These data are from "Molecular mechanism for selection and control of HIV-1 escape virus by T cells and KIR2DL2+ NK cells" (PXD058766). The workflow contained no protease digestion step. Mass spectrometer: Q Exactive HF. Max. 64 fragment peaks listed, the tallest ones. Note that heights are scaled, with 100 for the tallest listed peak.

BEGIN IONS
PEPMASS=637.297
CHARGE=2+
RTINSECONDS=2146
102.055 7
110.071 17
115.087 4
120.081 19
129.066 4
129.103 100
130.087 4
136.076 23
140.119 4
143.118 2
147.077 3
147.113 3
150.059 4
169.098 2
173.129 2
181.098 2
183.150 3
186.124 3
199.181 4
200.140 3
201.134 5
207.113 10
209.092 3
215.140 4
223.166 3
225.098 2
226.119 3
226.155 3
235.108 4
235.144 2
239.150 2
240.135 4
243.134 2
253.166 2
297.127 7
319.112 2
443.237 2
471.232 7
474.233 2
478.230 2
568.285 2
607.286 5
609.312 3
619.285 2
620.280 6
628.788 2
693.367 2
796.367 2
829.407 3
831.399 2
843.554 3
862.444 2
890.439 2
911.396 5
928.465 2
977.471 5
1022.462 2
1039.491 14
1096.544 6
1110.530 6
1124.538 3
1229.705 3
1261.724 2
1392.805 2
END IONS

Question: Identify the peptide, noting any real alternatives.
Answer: YAKDNKEQFM, near certain

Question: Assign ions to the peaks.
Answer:
immonium E 102.055
immonium F 120.081
immonium Y 136.076
y1 150.059
a2 207.113
b2 235.108
y2 297.127
b4 478.230
p-17(2+) 628.788
y6 796.367
b7-18 831.399
y7 911.396
b8 977.471
y8-17 1022.462
y8 1039.491
a9 1096.544
y9 1110.530
b9 1124.538

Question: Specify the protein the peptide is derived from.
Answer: RWD domain-containing protein 4 (RWDD4, Q6NW29, Homo sapiens), residues 103 to 112.

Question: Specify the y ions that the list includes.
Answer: y1, y2, y6, y7, y8 and y9.

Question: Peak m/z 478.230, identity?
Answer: The ion at m/z 478.230 is b4, corresponding to the first 4 residues (YAKD), charge 1+.